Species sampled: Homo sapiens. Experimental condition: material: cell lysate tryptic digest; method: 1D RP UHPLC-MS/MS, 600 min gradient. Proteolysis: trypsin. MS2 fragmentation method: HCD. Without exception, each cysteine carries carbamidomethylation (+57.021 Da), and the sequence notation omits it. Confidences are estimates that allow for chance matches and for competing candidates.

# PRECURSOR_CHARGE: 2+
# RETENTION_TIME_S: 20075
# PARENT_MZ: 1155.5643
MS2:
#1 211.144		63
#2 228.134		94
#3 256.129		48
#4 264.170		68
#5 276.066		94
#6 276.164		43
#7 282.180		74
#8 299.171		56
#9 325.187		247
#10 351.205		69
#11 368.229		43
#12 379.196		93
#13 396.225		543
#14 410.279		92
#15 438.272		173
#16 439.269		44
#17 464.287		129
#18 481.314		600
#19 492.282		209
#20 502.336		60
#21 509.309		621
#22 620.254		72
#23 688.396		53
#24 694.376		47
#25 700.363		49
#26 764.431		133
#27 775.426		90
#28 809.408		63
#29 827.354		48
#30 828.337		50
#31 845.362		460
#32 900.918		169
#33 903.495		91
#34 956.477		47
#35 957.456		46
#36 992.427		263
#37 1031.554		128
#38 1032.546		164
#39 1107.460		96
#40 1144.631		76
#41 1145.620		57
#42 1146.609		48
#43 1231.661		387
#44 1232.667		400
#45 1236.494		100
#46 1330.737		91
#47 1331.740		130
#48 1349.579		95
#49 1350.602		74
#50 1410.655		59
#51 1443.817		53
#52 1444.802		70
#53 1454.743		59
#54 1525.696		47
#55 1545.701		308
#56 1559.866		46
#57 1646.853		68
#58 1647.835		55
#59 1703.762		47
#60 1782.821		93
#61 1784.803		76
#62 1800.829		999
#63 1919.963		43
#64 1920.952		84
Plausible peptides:
1. APLNIPGTPVLEDFPQNDDEK with an M+1 precursor (90%)
Mods: none
Chemical formula: C102H157N25O36
Calculated monoisotopic mass: 2308.1223 Da
Protein: Condensin complex subunit 2 (NCAPH, Q15003)
Species: Homo sapiens
Residues whose order the peaks leave open: A1-L3, G7-T8, P9-V10, P15-Q16, N17-K21
Interpreted peaks:
ion	m/z
internal PL	211.144
internal LN	228.134
internal PGT	256.129
b3-H2O	264.170
b3	282.180
internal PLN	325.187
a4	368.229
b4-NH3	379.196
b4	396.225
internal PLNI	438.272
a5	481.314
b5-NH3	492.282
b5	509.309
y5	620.254
b8	764.431
y7-H2O	827.354
y7-NH3	828.337
y7	845.362
y16^2	900.918
y17^2	957.456
y8	992.427
y9	1107.460
y10	1236.494
y11	1349.579
y13	1545.701
y15	1703.762
y16-H2O	1782.821
y16	1800.829